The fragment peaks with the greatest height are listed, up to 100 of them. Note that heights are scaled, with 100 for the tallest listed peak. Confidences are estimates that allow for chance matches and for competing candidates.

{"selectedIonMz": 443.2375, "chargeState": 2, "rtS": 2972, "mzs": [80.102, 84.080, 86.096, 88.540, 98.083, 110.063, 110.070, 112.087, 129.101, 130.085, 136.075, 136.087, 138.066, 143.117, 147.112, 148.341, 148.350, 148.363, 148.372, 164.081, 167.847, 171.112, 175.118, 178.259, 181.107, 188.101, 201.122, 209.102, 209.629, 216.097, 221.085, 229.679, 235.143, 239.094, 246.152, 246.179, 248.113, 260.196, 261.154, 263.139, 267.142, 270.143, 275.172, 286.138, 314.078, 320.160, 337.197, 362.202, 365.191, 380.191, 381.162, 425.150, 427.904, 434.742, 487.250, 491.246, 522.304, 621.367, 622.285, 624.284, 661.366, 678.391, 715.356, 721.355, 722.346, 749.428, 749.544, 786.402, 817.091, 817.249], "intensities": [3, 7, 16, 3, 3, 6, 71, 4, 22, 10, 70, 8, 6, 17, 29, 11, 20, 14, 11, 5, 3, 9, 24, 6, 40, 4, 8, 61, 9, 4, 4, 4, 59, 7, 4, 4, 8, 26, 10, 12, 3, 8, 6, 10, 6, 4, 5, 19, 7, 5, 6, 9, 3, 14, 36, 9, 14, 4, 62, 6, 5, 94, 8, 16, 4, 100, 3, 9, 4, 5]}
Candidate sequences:
#1 VADIPENK [99%]
Precursor error: +0.1 ppm; Cleavages seen: 6 of 7; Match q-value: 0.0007; Residues whose order the peaks leave open: P5-E6
Ions assigned:
147.112,y1 +K
261.154,y2 +N
487.250,y4 +PE
715.356,y6 +DI
786.402,y7 +A
171.112,b2 +VA
286.138,b3 +D
129.101,y1-H2O
130.085,y1-NH3
721.355,b7-H2O
143.117,a2
84.080,Imm-K-NH3
86.096,Imm-L/I
Likely also present: YVMESGAK/2 at m/z 442.71, with b2 263.139, y3 275.172, y4 362.202, y5 491.246, y6 622.285

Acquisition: Recorded for this sample: organism: Saccharomyces cerevisiae. Digestion of the proteins employed trypsin. Fragmentation mode: HCD.